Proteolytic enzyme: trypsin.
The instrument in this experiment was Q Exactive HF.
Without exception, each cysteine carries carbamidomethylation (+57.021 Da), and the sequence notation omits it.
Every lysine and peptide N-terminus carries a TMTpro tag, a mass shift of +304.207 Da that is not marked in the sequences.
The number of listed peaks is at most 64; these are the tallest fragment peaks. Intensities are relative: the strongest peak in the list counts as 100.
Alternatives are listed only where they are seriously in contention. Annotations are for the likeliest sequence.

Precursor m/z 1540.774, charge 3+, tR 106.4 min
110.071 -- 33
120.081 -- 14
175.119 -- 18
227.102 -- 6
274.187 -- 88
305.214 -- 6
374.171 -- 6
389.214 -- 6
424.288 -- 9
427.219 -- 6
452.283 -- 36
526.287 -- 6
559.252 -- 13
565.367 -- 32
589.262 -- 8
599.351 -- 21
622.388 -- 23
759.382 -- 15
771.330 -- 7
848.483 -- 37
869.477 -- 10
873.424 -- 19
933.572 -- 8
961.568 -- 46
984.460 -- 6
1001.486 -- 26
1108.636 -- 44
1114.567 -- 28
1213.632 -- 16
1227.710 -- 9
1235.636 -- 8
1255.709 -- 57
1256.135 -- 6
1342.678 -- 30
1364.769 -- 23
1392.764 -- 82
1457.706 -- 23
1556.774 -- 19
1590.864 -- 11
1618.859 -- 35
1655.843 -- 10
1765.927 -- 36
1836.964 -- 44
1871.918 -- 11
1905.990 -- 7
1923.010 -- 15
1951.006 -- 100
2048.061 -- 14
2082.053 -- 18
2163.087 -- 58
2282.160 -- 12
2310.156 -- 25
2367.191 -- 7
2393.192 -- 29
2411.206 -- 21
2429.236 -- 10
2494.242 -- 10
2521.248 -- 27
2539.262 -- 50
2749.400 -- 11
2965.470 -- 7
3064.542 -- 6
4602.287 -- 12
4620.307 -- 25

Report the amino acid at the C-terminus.
Arginine (R).

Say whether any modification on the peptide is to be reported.
Nope.

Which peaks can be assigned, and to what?
175.119 y1+ +R; 274.187 y2+ +V; 389.214 y3+ +D; 599.351 y5+ +PI; 759.382 y6+ +C; 873.424 y7+ +N; 1001.486 y8+ +Q; 1114.567 y9+ +I; 1213.632 y10+ +V; 1342.678 y11+ +E; 1457.706 y12+ +D; 1556.774 y13+ +V; 1655.843 y14+ +V; 1871.918 y16+ +SE; 2082.053 y18+ +PI; 452.283 b1+ +F; 565.367 b2+ +L; 622.388 b3+ +G; 848.483 b5+ +PE; 961.568 b6+ +I; 1108.636 b7+ +F; 1255.709 b8+ +F; 1392.764 b9+ +H; 1618.859 b11+ +PE; 1765.927 b12+ +F; 1836.964 b13+ +A; 1951.006 b14+ +N; 2048.061 b15+ +P; 2163.087 b16+ +D; 2310.156 b17+ +F; 2411.206 b18+ +T; 2539.262 b19+ +Q; 2749.400 b21+ +PI; 2965.470 b23+ +SE; 3064.542 b24+ +V; 984.460 y8-NH3+; 2393.192 b18-H2O+; 2521.248 b19-H2O+; 424.288 a1+; 933.572 a6+; 1227.710 a8+; 1364.769 a9+; 1590.864 a11+; 1923.010 a14+; 2282.160 a17+; 4620.307 precursor+; 227.102 int(PE); 374.171 int(PEF); 427.219 int(PISE); 526.287 int(PISEV); 559.252 int(PEFAN); 589.262 int(PDFTQ); 110.071 immonium H; 120.081 immonium F; 305.214 whole tag

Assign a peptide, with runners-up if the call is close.
FLGPEIFFHPEFANPDFTQPISEVVDEVIQNCPIDVR, 99%

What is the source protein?
Actin-related protein 3 (Actr3, Q4V7C7), residues 276 to 312.

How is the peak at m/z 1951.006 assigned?
The ion observed at m/z 1951.006 is b14+. It represents the first 14 residues (FLGPEIFFHPEFAN), charge 1+.

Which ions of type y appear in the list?
y1, y2, y3, y5, y6, y7, y8, y9, y10, y11, y12, y13, y14, y16 and y18.

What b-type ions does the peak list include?
b1, b2, b3, b5, b6, b7, b8, b9, b11, b12, b13, b14, b15, b16, b17, b18, b19, b21, b23 and b24.